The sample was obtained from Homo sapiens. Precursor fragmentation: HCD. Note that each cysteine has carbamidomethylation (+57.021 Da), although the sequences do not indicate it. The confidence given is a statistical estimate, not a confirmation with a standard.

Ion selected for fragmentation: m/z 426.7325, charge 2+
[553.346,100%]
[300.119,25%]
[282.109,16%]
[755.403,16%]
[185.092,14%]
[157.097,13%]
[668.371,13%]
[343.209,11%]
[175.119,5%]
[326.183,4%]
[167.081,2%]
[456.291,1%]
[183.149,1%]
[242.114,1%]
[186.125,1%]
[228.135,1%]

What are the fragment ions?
{"175.119": "y1", "343.209": "y3", "456.291": "y4", "553.346": "y5", "668.371": "y6", "755.403": "y7", "185.092": "b2", "300.119": "b3", "326.183": "y3-NH3", "167.081": "b2-H2O", "282.109": "b3-H2O", "157.097": "a2"}

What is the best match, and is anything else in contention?
PSDPLPAR
Posterior probability: 0.99
Not ruled out: none in contention

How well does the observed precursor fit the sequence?
m/z (calc) = 426.7323; error = +0.4 ppm.

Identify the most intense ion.
Identity of m/z 553.346: y5 - the last 5 residues (PLPAR), charge 1+.

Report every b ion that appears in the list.
b2 and b3.

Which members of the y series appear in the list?
y1, y3, y4, y5, y6 and y7.